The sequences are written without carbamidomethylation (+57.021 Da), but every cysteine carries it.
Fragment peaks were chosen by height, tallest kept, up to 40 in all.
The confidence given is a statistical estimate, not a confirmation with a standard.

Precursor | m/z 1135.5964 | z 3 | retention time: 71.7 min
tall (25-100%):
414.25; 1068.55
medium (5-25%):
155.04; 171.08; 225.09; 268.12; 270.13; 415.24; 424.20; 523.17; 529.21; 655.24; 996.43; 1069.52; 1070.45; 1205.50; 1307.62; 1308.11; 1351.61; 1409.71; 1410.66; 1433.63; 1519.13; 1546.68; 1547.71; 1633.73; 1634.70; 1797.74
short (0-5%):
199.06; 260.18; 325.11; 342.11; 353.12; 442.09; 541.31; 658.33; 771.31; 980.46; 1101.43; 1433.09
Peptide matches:
- GIVVTAYSPLGSPDRPWAKPEDPSILEDPGIK - 90%
PTMs: none; Calculated monoisotopic mass: 3403.7664 Da; Precursor mass error: +0.3 ppm; Matched intensity: 61%; Bonds covered: 11 of 31; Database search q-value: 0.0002; Measured neutral mass: 3403.767 Da; Residues the ladder does not order: G1-I2, V4-A6, Y7-S8, P9-K19, P20-D22, P23-I25, P29-G30, I31-K32
Fragment ions: 171.08: b_2, 260.18: y_2, 270.13: b_3, 414.25: y_4, 415.24: y_4 isotope, 529.21: y_5, 541.31: b_6, 658.33: y_6, 771.31: y_7, 1068.55: y_10, 1069.52: y_10 isotope, 1308.11: y_24²⁺, 1409.71: y_13, 1410.66: y_13 isotope

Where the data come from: The protein sample was treated with trypsin for digestion. Fragment ions were generated by HCD. Low-resolution MS/MS; allow 0.5 m/z on fragment masses.